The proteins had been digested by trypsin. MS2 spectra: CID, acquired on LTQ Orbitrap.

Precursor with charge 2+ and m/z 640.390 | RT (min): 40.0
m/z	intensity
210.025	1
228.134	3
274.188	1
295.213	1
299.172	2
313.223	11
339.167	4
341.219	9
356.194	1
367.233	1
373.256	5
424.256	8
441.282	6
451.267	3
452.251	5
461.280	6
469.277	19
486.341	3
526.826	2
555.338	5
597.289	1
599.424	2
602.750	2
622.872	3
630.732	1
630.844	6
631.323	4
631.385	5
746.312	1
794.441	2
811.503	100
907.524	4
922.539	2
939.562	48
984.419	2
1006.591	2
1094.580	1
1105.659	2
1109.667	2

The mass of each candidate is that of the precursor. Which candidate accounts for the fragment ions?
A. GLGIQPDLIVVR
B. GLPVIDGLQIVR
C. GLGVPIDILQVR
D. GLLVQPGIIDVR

Answer: A
Compare the matched b and y ions: 16 for A, 6 for B, 8 for C and 5 for D.

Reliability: 0.99
Fragment annotation: 228.13 [b3], 274.19 [y2], 299.17 [int GIQ], 313.22 [a4], 341.22 [b4], 373.26 [y3], 441.28 [a5], 451.27 [b5-H2O], 452.25 [b5-NH3], 461.28 [y8-H2O(2+)], 469.28 [b5], 486.34 [y4], 526.83 [y9(2+)], 555.34 [y10(2+)], 599.42 [y5], 631.39 [precursor-H2O(2+)], 794.44 [b8], 811.50 [y7], 907.52 [b9], 922.54 [y8-NH3], 939.56 [y8], 1006.59 [b10], 1105.66 [b11], 1109.67 [y10]